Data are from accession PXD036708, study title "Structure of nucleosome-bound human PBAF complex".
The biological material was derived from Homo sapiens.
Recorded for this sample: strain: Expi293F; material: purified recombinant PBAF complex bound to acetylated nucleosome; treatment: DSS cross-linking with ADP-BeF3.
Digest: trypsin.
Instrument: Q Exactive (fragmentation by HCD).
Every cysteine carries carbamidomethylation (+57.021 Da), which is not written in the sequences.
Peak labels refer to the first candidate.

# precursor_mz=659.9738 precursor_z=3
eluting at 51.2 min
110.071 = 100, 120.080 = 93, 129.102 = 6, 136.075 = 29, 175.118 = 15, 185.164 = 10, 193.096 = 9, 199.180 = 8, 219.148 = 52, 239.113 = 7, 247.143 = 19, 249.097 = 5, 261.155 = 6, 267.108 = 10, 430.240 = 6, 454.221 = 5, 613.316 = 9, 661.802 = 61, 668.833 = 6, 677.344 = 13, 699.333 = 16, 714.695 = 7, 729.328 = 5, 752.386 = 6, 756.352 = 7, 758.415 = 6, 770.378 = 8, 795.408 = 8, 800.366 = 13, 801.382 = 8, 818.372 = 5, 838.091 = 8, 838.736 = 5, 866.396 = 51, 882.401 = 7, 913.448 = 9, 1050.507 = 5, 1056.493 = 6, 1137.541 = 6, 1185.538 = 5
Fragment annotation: 110.07 immonium H; 120.08 immonium F; 136.08 immonium Y; 175.12 y1; 219.15 a2; 247.14 b2; 699.33 y11(2+); 729.33 y5; 756.35 y12(2+); 800.37 y6; 866.40 y14(2+); 913.45 y7; 1050.51 y8; 1137.54 y9
What it could be:
1. FVGYNPYSHLAYNNYR - 0.99
Calculated monoisotopic mass: 1976.9169 Da
Precursor mass error: -8.8 ppm
Matched intensity: 64%
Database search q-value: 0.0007
Neutral mass: 1976.900 Da
Order not shown by the fragments: F1-V2, G3-Y4, P6-Y7, Y12-Y15